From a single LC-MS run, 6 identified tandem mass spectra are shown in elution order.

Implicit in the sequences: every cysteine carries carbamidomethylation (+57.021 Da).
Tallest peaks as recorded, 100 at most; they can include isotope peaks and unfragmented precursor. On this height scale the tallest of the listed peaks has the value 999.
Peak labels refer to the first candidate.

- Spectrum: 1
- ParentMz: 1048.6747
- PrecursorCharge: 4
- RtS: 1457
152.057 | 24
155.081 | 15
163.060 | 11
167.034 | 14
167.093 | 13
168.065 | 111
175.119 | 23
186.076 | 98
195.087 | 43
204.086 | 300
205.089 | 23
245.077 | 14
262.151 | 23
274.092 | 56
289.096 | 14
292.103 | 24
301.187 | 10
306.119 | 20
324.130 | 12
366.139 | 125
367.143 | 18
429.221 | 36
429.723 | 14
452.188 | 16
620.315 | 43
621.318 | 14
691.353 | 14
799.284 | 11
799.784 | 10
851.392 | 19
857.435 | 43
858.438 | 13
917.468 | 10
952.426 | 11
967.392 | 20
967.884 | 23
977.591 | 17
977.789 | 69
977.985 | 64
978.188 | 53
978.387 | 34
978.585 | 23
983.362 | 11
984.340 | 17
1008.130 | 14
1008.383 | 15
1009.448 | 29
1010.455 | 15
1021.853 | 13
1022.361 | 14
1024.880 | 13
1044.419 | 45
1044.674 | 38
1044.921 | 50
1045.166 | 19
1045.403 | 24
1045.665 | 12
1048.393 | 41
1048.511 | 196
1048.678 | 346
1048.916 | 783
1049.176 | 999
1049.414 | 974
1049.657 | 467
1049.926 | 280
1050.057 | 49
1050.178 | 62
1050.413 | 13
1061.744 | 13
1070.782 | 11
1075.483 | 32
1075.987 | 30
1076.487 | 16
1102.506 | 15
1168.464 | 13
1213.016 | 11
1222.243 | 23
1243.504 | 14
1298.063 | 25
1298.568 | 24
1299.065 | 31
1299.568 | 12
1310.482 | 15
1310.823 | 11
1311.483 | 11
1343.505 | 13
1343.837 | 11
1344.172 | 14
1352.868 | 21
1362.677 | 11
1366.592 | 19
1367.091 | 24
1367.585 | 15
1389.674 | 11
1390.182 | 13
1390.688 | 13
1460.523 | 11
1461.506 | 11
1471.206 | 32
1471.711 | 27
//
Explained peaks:
175.119 → y1
620.315 → y6
691.353 → y7
952.426 → y9
1009.448 → y10
1075.483 → y21++
1213.016 → y23++
1298.063 → y25++
1366.592 → y26++
195.087 → b2
324.130 → b3
452.188 → b4
984.340 → b8
799.284 → b13++
1021.853 → b17++
1061.744 → b28+++
306.119 → b3-H2O
167.093 → a2
1044.419 → precursor-NH3++++
1048.678 → precursor++++
621.318 → y6 13C
799.784 → b13++ 13C
1010.455 → y10 13C
1022.361 → b17++ 13C
1044.674 → precursor-NH3++++ 13C
1044.921 → precursor-NH3++++ 13C2
1045.166 → precursor-NH3++++ 13C3
1075.987 → y21++ 13C
1076.487 → y21++ 13C2
1298.568 → y25++ 13C
1299.065 → y25++ 13C2
1299.568 → y25++ 13C3
1367.091 → y26++ 13C
1367.585 → y26++ 13C2
ID: HGEQCQEDCGCVHGLCDNRPGSGGVCQQGTCAPGFSGR
How sure: 0.90
Next best: none
Modified residues: only the fixed ones
Intensity explained: 16%
Bonds covered: 13 of 37

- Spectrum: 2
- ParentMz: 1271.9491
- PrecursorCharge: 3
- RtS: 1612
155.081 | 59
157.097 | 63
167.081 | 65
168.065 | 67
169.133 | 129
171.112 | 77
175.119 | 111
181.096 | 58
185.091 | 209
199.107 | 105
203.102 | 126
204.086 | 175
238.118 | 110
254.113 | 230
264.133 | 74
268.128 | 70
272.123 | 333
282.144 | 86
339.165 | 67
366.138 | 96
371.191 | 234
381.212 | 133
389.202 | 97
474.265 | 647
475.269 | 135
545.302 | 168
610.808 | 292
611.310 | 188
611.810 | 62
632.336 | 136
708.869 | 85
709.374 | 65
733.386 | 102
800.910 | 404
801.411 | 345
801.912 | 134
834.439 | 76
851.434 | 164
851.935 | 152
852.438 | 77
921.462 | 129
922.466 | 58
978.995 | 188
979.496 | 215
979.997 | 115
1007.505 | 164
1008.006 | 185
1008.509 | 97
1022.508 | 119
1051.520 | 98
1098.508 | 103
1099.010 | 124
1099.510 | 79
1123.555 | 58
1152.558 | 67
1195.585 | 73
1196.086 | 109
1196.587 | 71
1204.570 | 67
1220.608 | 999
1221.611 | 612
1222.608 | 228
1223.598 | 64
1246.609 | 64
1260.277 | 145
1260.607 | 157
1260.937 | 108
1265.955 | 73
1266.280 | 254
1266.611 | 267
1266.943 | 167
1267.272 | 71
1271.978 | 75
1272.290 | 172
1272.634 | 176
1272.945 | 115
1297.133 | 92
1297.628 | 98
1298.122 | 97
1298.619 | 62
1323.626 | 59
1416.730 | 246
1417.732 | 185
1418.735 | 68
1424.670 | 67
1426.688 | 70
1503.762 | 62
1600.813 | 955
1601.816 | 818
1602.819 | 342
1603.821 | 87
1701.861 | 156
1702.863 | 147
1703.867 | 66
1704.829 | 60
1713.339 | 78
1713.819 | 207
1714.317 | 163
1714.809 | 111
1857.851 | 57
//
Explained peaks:
175.119 → y1
474.265 → y4
545.302 → y5
632.336 → y6
733.386 → y7
921.462 → y9
1022.508 → y10
1123.555 → y11
1220.608 → y12
610.808 → y12++
1416.730 → y14
708.869 → y14++
1503.762 → y15
1600.813 → y16
800.910 → y16++
1701.861 → y17
851.434 → y17++
978.995 → y20++
1007.505 → y21++
1195.585 → y25++
203.102 → b2
389.202 → b4
1323.626 → b14
1424.670 → b15
1857.851 → b20
185.091 → b2-H2O
272.123 → b3-H2O
371.191 → b4-H2O
1204.570 → b13-H2O
1266.280 → precursor-NH3+++
155.081 → GP internal
171.112 → PT-CO internal
181.096 → PT-H2O internal
199.107 → PT internal
264.133 → PSP-H2O internal
282.144 → PSP internal
381.212 → PSPV internal
475.269 → y4 13C
611.310 → y12++ 13C
611.810 → y12++ 13C2
709.374 → y14++ 13C
801.411 → y16++ 13C
801.912 → y16++ 13C2
851.935 → y17++ 13C
852.438 → y17++ 13C2
922.466 → y9 13C
979.496 → y20++ 13C
979.997 → y20++ 13C2
1008.006 → y21++ 13C
1008.509 → y21++ 13C2
1196.086 → y25++ 13C
1196.587 → y25++ 13C2
1221.611 → y12 13C
1222.608 → y12 13C2
1266.611 → precursor-NH3+++ 13C
1266.943 → precursor-NH3+++ 13C2
1267.272 → precursor-NH3+++ 13C3
1417.732 → y14 13C
1418.735 → y14 13C2
1601.816 → y16 13C
1602.819 → y16 13C2
1603.821 → y16 13C3
1702.863 → y17 13C
1703.867 → y17 13C2
ID: TTSVPTSSTTSTATTSTTSGPGTTPSPVPTTSTTSAPTTR
How sure: 0.99
Next best: none
Modified residues: none
Intensity explained: 77%
Bonds covered: 19 of 39

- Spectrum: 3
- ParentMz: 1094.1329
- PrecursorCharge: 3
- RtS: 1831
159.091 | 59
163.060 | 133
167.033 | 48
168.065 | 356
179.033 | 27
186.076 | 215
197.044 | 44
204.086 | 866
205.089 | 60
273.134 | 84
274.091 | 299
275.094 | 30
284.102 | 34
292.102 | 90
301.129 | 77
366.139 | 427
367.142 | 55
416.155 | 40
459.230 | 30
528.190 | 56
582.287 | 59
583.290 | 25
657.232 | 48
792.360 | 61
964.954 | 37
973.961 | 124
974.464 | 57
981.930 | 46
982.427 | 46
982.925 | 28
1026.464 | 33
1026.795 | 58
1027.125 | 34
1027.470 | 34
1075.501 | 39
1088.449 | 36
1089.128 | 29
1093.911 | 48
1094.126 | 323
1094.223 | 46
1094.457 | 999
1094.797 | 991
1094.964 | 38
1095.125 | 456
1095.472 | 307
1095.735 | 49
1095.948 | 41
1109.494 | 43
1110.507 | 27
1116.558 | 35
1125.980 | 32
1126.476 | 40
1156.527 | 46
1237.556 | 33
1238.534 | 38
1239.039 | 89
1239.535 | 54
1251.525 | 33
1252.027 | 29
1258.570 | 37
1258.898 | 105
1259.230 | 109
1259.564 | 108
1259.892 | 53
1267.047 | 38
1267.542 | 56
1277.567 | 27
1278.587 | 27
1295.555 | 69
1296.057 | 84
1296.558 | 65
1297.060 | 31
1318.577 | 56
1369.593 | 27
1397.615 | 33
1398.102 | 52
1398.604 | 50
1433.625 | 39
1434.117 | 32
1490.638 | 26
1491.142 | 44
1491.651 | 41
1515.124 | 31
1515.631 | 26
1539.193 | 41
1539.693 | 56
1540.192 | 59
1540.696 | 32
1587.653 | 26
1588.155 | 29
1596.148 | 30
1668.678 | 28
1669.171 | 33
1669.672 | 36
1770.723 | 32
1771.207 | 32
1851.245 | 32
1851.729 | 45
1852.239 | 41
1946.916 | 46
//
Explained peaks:
1116.558 → y11
981.930 → y18++
1125.980 → y21++
1238.534 → y24++
1267.047 → y25++
1295.555 → y26++
1397.615 → y28++
1490.638 → y30++
301.129 → b2
416.155 → b3
284.102 → b2-NH3
273.134 → a2
1088.449 → precursor-NH3+++
1094.126 → precursor+++
159.091 → W immonium
982.427 → y18++ 13C
982.925 → y18++ 13C2
1094.457 → precursor+++ 13C
1094.797 → precursor+++ 13C2
1095.125 → precursor+++ 13C3
1126.476 → y21++ 13C
1239.039 → y24++ 13C
1239.535 → y24++ 13C2
1267.542 → y25++ 13C
1296.057 → y26++ 13C
1296.558 → y26++ 13C2
1297.060 → y26++ 13C3
1491.142 → y30++ 13C
1491.651 → y30++ 13C2
ID: NWDAGFGGPGASSNPCSDSYHGPSANSEVEVK
How sure: 0.90
Next best: none
Modified residues: only the fixed ones
Intensity explained: 42%
Bonds covered: 9 of 31

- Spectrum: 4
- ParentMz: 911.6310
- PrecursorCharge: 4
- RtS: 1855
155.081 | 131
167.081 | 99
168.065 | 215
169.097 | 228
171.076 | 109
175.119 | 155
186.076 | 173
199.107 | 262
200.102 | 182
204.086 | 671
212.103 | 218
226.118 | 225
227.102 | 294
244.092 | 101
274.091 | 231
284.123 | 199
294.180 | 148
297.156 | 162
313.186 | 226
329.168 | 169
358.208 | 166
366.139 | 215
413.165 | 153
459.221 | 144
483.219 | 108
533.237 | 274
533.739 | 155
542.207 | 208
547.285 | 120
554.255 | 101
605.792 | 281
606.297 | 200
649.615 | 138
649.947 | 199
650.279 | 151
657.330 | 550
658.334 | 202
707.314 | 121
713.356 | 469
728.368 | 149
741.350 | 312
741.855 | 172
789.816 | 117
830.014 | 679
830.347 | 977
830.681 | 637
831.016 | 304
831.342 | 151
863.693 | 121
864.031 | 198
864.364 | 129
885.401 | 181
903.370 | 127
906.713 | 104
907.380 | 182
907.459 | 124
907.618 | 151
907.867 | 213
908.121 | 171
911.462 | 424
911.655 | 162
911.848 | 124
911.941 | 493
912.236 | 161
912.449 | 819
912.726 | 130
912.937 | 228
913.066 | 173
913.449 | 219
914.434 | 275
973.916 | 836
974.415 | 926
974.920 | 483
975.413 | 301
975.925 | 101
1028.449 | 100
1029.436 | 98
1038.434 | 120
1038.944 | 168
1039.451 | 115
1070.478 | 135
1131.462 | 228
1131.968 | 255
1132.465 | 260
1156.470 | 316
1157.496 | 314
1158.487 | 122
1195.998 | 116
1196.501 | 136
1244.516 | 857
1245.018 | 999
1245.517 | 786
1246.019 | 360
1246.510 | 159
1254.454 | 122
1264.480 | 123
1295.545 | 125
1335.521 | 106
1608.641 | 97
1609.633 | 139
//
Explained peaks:
1264.480 → y10
1335.521 → y11
1608.641 → y13
973.916 → y17++
649.615 → y17+++
1038.434 → y18++
1131.462 → y20++
1195.998 → y21++
1244.516 → y22++
830.014 → y22+++
863.693 → y23+++
200.102 → b2
313.186 → b3
547.285 → b5
707.314 → b6
1156.470 → b10
1029.436 → y18-H2O++
459.221 → b4-NH3
907.380 → precursor-NH3++++
226.118 → PAG internal
284.123 → PEG internal
413.165 → PEGE internal
542.207 → PEGEE internal
649.947 → y17+++ 13C
650.279 → y17+++ 13C2
830.347 → y22+++ 13C
830.681 → y22+++ 13C2
831.016 → y22+++ 13C3
864.031 → y23+++ 13C
864.364 → y23+++ 13C2
974.415 → y17++ 13C
974.920 → y17++ 13C2
1038.944 → y18++ 13C
1039.451 → y18++ 13C2
1131.968 → y20++ 13C
1132.465 → y20++ 13C2
1196.501 → y21++ 13C
1245.018 → y22++ 13C
1245.517 → y22++ 13C2
1246.019 → y22++ 13C3
1609.633 → y13 13C
ID: QALYACSTCTPEGEEPAGICLACSYECHGSHK
How sure: 0.98
Next best: none
Modified residues: only the fixed ones
Intensity explained: 50%
Bonds covered: 13 of 31

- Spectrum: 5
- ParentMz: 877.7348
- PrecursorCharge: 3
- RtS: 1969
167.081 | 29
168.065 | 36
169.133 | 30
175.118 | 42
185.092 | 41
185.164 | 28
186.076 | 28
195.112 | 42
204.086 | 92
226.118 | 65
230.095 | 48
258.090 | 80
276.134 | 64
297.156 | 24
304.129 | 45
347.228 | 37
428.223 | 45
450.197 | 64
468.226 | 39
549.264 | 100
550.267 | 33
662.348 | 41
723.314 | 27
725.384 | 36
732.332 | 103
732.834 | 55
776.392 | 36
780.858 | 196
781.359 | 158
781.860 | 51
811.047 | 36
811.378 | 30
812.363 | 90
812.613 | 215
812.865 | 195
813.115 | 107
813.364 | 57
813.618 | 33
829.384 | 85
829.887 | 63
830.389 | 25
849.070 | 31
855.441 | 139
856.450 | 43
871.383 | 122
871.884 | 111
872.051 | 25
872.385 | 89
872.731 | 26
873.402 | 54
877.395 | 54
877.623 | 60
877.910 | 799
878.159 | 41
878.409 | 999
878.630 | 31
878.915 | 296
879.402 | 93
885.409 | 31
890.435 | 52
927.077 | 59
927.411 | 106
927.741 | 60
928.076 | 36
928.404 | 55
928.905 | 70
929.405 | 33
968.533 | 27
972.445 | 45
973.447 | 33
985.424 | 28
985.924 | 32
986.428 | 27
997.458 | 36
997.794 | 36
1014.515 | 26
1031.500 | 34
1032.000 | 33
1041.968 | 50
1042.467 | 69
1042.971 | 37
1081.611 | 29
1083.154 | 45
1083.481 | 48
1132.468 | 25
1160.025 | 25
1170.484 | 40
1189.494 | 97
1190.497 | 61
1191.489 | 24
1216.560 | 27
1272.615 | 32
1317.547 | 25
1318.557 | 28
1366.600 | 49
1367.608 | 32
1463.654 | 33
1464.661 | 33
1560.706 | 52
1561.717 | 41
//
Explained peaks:
347.228 → y3
725.384 → y7
885.409 → y8
972.445 → y9
1132.468 → y10
1189.494 → y11
1317.547 → y12
723.314 → y13++
871.383 → y16++
985.424 → y18++
1041.968 → y19++
450.197 → b4
549.264 → b5
662.348 → b6
776.392 → b7
890.435 → b8
304.129 → b3-H2O
873.402 → b8-NH3
872.051 → precursor-NH3+++
297.156 → PQA internal
550.267 → b5 13C
871.884 → y16++ 13C
872.385 → y16++ 13C2
973.447 → y9 13C
985.924 → y18++ 13C
986.428 → y18++ 13C2
1042.467 → y19++ 13C
1042.971 → y19++ 13C2
1190.497 → y11 13C
1318.557 → y12 13C
ID: SSFQVLNNPQAQQGCSCGSSFSIK
How sure: 0.99
Next best: none
Modified residues: only the fixed ones
Intensity explained: 20%
Bonds covered: 13 of 23

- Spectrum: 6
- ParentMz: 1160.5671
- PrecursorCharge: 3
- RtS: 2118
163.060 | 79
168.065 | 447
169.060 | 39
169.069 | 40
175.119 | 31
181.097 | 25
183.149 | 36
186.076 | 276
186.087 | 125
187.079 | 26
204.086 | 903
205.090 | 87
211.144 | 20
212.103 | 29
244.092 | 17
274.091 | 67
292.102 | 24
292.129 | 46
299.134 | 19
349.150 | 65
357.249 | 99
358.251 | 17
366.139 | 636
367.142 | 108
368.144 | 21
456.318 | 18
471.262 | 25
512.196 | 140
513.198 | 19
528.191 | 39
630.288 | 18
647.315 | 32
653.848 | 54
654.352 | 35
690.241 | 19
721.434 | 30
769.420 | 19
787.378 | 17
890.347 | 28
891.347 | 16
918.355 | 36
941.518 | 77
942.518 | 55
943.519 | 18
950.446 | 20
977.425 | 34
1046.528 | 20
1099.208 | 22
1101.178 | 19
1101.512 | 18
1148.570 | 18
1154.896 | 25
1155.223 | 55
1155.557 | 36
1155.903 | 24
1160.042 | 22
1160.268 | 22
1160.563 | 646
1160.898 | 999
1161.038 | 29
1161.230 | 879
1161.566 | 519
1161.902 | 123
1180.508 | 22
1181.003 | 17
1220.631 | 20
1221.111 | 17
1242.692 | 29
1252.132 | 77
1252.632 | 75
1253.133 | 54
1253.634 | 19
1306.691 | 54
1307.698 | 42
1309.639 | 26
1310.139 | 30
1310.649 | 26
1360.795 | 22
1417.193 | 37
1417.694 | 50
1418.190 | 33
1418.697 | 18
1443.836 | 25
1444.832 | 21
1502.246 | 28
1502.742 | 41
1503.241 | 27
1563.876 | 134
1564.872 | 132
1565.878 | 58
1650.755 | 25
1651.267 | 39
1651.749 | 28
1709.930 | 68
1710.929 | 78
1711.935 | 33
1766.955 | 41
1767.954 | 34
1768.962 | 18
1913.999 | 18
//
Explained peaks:
357.249 → y3
456.318 → y4
721.434 → y6
1306.691 → y11
653.848 → y11++
1046.528 → y18++
1252.132 → y22++
1309.639 → y23++
1417.193 → y25++
1502.246 → y27++
186.087 → b2
349.150 → b3
647.315 → b6
977.425 → b9
1242.692 → y11-CH4SO
169.060 → b2-NH3
630.288 → b6-NH3
1154.896 → precursor-NH3+++
1160.563 → precursor+++
358.251 → y3 13C
654.352 → y11++ 13C
1155.223 → precursor-NH3+++ 13C
1155.557 → precursor-NH3+++ 13C2
1160.898 → precursor+++ 13C
1161.230 → precursor+++ 13C2
1161.566 → precursor+++ 13C3
1252.632 → y22++ 13C
1253.133 → y22++ 13C2
1253.634 → y22++ 13C3
1307.698 → y11 13C
1310.139 → y23++ 13C
1310.649 → y23++ 13C2
1417.694 → y25++ 13C
1418.190 → y25++ 13C2
1418.697 → y25++ 13C3
1502.742 → y27++ 13C
1503.241 → y27++ 13C2
ID: GQYQGLSQDPNSLSNLDQDLPNNM(ox)IHQVPIK
How sure: 0.90
Next best: none
Modified residues: oxidation on M24
Intensity explained: 49%
Bonds covered: 11 of 30

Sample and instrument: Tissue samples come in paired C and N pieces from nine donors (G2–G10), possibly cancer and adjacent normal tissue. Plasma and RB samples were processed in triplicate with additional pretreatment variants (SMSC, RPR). Proteins were subjected to digestion with trypsin. Dissociation method: HCD.